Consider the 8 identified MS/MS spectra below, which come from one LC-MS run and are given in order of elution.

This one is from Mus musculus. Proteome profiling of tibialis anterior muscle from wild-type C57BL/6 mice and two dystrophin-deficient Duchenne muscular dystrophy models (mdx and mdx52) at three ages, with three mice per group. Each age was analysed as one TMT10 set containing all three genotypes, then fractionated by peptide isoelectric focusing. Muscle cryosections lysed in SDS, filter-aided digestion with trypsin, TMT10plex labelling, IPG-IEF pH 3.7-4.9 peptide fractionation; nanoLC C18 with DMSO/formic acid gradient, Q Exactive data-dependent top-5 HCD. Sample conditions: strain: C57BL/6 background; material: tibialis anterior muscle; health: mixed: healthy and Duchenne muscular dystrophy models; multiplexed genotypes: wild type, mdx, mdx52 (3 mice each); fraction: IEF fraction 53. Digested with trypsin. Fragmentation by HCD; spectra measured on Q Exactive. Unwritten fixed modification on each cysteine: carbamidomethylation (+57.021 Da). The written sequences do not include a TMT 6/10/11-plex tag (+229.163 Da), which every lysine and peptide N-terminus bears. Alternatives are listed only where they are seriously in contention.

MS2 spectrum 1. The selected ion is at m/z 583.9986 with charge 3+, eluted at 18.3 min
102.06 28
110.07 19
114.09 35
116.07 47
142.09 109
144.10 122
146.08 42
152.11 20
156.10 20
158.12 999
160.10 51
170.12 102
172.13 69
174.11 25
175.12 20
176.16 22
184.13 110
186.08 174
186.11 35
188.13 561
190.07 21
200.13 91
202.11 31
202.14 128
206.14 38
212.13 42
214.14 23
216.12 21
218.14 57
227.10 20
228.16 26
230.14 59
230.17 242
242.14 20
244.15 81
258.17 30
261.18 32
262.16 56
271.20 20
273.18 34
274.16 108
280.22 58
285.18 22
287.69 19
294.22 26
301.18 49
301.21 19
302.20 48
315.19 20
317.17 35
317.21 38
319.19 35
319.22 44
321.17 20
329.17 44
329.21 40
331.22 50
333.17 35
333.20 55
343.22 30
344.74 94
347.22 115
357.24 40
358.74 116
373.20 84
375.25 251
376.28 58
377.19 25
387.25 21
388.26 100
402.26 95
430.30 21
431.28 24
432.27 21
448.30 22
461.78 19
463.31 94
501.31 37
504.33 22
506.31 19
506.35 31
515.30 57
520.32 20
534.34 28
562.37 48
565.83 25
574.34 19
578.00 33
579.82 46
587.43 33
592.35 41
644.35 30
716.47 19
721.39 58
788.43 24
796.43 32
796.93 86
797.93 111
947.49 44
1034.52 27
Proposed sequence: KESPEEESK
P(correct): 90%
Fragment ions: y1 at 376.28, y2 at 463.31, y3 at 592.35, y4 at 721.39, y6 at 947.49, y7 at 1034.52, b1 at 587.43, b1(2+) at 294.22, b2 at 716.47, b2(2+) at 358.74, b3(2+) at 402.26, b5(2+) at 515.30, b6(2+) at 579.82, b7(2+) at 644.35, y3-H2O at 574.34, p-H2O(3+) at 578.00, imm(E) at 102.06, whole tag at 230.17

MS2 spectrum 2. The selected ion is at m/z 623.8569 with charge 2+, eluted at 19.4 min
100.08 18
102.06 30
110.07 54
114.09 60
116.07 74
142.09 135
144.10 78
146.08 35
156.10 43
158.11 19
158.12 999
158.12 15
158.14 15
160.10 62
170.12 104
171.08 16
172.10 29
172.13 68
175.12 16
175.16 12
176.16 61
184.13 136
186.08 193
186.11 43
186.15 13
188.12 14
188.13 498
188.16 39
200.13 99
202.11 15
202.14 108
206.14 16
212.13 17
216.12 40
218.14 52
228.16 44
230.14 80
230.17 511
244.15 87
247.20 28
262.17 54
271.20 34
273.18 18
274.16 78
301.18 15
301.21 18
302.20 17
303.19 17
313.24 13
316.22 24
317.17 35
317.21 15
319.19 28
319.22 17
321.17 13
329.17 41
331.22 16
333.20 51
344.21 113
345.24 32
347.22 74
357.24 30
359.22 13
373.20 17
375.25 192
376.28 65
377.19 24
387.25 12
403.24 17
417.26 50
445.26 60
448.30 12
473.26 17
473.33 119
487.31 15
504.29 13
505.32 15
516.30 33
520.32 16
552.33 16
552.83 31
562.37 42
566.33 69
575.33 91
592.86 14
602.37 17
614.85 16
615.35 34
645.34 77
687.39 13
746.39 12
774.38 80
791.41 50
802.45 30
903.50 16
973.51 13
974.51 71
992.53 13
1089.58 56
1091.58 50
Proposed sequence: NTAEEKP
P(correct): 90%
Fragment ions: y1 at 116.07, y2 at 473.33, y3 at 602.37, y5 at 802.45, y6 at 903.50, b1 at 344.21, b2 at 445.26, b3 at 516.30, b4 at 645.34, b5 at 774.38, b6(2+) at 566.33, a1 at 316.22, a2 at 417.26, a5 at 746.39, p-H2O(2+) at 614.85, p-NH3(2+) at 615.35, imm(E) at 102.06, whole tag at 230.17

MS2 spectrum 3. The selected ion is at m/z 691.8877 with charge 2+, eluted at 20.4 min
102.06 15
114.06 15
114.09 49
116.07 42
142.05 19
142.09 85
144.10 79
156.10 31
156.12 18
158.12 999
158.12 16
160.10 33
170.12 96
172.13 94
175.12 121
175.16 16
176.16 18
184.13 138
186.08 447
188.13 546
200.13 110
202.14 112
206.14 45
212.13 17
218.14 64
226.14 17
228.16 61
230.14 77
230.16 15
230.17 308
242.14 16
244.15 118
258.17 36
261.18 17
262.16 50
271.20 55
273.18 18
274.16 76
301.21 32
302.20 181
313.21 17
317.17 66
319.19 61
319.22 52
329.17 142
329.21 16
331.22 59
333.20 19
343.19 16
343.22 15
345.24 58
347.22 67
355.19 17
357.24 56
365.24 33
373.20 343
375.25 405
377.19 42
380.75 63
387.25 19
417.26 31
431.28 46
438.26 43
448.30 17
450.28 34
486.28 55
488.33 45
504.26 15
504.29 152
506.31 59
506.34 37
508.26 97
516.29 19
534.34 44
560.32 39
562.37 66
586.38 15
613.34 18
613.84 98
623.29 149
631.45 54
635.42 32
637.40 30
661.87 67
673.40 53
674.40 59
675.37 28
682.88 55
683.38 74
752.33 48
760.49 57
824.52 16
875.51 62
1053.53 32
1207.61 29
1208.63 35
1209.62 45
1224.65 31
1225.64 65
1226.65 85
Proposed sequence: YDDEVKR
P(correct): 85%
Fragment ions: y1 at 175.12, y3 at 631.45, y4 at 760.49, y4(2+) at 380.75, y5 at 875.51, y5(2+) at 438.26, b2 at 508.26, b3 at 623.29, b4 at 752.33, a1 at 365.24, p-H2O(2+) at 682.88, p-NH3(2+) at 683.38, imm(E) at 102.06, whole tag at 230.17

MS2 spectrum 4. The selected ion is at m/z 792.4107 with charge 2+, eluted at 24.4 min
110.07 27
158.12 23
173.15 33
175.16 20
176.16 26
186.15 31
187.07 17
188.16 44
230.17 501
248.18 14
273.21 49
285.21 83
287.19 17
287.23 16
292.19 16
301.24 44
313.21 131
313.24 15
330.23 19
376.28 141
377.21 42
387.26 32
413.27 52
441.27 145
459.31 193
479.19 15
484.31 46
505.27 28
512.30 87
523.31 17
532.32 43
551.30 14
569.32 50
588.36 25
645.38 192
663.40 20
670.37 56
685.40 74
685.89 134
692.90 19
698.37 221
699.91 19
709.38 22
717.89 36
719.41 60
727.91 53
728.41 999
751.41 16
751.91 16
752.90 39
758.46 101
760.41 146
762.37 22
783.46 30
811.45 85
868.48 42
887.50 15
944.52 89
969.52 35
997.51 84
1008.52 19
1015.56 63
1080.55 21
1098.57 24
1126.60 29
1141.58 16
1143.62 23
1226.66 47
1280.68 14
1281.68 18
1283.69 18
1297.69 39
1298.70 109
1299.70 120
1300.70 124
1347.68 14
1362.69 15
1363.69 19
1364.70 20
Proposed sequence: M[+15.9949]QAGEIGEM[+15.9949]K
P(correct): 90%
Fragment ions: y1 at 376.28, y2 at 523.31, y4 at 709.38, y7 at 1008.52, b1 at 377.21, b2 at 505.27, b5 at 762.37, y2-CH4SO at 459.31, y3-CH4SO at 588.36, y4-CH4SO at 645.38, y5-CH4SO at 758.46, y6-CH4SO at 887.50, y7-CH4SO at 944.52, y8-CH4SO at 1015.56, y9-CH4SO at 1143.62, b2-CH4SO at 441.27, b3-CH4SO at 512.30, b4-CH4SO at 569.32, b5-CH4SO at 698.37, b6-CH4SO at 811.45, b7-CH4SO at 868.48, b8-CH4SO at 997.51, p-CH4SO(2+) at 760.41, whole tag at 230.17

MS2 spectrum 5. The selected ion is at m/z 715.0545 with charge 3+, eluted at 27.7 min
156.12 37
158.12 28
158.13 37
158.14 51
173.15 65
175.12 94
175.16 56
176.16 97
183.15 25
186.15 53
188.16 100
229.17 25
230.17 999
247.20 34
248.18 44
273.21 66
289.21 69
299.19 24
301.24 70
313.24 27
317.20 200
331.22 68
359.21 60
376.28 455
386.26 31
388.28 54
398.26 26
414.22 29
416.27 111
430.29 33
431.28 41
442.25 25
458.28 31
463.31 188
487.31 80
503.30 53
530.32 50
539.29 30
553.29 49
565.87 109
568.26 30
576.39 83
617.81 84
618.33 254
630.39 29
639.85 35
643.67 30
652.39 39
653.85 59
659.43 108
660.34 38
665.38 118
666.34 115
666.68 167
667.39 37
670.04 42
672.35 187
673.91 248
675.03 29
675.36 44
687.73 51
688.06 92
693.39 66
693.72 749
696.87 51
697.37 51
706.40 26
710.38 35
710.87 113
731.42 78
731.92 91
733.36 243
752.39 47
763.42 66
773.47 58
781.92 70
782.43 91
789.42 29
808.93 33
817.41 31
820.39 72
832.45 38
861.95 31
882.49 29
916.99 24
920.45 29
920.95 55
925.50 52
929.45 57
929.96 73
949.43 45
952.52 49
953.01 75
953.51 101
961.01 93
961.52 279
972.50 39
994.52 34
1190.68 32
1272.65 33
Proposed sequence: SVSDDSEKNM[+15.9949]ISK
P(correct): 99%
Fragment ions: y1 at 376.28, y2 at 463.31, y3 at 576.39, y9(2+) at 763.42, b1 at 317.20, b2 at 416.27, b3 at 503.30, b4 at 618.33, b5 at 733.36, b6 at 820.39, b7 at 949.43, b8(2+) at 653.85, b9(2+) at 710.87, y4-CH4SO at 659.43, y4-NH3 at 706.40, y5-CH4SO at 773.47, y9-CH4SO(2+) at 731.42, b2-H2O at 398.26, a1 at 289.21, a2 at 388.28, p-CH4SO(3+) at 693.72, whole tag at 230.17, y9-CH4SO(2+) isotope at 731.92

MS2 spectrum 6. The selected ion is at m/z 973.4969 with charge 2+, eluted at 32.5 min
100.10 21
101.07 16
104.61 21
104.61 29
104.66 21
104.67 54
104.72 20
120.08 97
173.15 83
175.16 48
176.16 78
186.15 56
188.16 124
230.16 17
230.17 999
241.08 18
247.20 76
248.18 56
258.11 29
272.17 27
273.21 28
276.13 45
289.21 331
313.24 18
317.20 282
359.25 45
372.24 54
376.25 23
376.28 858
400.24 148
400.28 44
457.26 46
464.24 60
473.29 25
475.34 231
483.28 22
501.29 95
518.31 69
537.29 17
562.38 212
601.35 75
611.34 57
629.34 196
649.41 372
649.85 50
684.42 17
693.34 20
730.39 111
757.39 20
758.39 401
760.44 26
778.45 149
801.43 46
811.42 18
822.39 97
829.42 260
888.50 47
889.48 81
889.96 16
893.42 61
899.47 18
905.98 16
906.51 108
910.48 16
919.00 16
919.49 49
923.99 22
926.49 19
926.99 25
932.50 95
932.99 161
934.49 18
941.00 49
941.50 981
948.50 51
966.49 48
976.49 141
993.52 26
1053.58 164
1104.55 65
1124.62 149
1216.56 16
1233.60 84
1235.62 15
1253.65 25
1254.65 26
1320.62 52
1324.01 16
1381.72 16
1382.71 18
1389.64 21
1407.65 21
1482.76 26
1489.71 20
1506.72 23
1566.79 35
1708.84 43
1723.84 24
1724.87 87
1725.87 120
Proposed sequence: SM[+15.9949]TQEAFQESSVK
P(correct): 99%
Fragment ions: y1 at 376.28, y2 at 475.34, y3 at 562.38, y4 at 649.41, y5 at 778.45, y6 at 906.51, y7 at 1053.58, y8 at 1124.62, y9 at 1253.65, y10 at 1381.72, y11 at 1482.76, b1 at 317.20, b2 at 464.24, b4 at 693.34, b5 at 822.39, b6 at 893.42, y1-NH3 at 359.25, y5-H2O at 760.44, y6-H2O at 888.50, y6-NH3 at 889.48, b2-CH4SO at 400.24, b3-CH4SO at 501.29, b4-CH4SO at 629.34, b5-CH4SO at 758.39, b6-CH4SO at 829.42, b7-CH4SO at 976.49, b8-CH4SO at 1104.55, b9-CH4SO at 1233.60, b11-CH4SO at 1407.65, a1 at 289.21, a3 at 537.29, p-CH4SO(2+) at 941.50, imm(Q) at 101.07, imm(F) at 120.08, whole tag at 230.17, y9 isotope at 1254.65, y10 isotope at 1382.71

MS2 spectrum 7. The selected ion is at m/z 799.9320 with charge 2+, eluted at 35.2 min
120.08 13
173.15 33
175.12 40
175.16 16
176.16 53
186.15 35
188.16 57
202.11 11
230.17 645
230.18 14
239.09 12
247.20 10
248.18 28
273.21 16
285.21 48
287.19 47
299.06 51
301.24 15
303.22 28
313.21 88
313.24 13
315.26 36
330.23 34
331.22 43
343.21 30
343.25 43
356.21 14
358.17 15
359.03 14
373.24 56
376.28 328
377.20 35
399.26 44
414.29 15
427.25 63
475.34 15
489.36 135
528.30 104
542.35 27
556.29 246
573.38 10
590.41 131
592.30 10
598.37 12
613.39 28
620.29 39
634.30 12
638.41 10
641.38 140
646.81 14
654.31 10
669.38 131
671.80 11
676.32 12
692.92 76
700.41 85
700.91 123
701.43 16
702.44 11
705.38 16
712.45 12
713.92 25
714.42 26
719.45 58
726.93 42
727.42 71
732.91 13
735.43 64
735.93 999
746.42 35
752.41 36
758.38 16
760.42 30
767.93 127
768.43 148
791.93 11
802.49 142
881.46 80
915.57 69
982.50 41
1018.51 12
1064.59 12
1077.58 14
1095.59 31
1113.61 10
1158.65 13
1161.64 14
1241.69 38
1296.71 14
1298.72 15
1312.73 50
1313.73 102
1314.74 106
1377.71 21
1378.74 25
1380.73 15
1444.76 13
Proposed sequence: M[+15.9949]NEIM[+15.9949]ETLK
P(correct): 90%
Fragment ions: y1 at 376.28, y2 at 489.36, y3 at 590.41, y4 at 719.45, b1 at 377.20, b3 at 620.29, y3-NH3 at 573.38, y5-CH4SO at 802.49, y6-CH4SO at 915.57, b2-CH4SO at 427.25, b3-CH4SO at 556.29, b4-CH4SO at 669.38, a3 at 592.30, p-CH4SO(2+) at 767.93, whole tag at 230.17, p-CH4SO(2+) isotope at 768.43

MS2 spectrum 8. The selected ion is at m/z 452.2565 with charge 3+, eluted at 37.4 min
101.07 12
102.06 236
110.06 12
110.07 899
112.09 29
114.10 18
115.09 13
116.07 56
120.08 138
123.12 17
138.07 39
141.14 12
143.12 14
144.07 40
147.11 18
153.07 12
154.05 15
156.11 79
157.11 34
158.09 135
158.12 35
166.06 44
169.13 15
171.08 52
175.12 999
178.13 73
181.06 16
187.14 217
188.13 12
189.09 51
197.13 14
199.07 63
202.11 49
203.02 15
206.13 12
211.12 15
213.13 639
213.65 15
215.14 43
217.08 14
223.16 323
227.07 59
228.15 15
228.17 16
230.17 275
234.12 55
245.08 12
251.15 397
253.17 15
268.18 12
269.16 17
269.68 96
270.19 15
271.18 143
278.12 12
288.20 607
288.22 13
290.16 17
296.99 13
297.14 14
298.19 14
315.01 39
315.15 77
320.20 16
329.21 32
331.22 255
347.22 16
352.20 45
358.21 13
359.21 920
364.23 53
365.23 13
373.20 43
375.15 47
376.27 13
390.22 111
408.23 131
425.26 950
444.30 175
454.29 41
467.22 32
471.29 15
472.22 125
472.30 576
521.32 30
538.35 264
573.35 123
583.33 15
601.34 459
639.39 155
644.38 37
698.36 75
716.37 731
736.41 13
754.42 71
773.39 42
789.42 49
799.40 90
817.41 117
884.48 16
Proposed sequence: ELEDTLHIR
P(correct): 99%
Fragment ions: y1 at 175.12, y2 at 288.20, y3 at 425.26, y3(2+) at 213.13, y4 at 538.35, y4(2+) at 269.68, y5 at 639.39, y5(2+) at 320.20, y6 at 754.42, b1 at 359.21, b2 at 472.30, b3 at 601.34, b4 at 716.37, b5 at 817.41, y1-H2O at 157.11, y1-NH3 at 158.09, y2-H2O at 270.19, y2-NH3 at 271.18, y3-NH3 at 408.23, y4-NH3 at 521.32, y6-H2O at 736.41, b2-H2O at 454.29, b3-H2O at 583.33, b4-H2O at 698.36, b5-H2O at 799.40, a1 at 331.22, a2 at 444.30, a3 at 573.35, a5 at 789.42, internal-TL-CO at 187.14, internal-DT-CO at 189.09, internal-TL-H2O at 197.13, internal-DT-H2O at 199.07, internal-TL at 215.14, internal-DT at 217.08, internal-LH-CO at 223.16, internal-ED-H2O at 227.07, internal-ED at 245.08, internal-LH at 251.15, internal-TLH at 352.20, internal-LHI at 364.23, internal-DTLH at 467.22, imm(E) at 102.06, imm(H) at 110.07, imm(R-NH3) at 112.09, whole tag at 230.17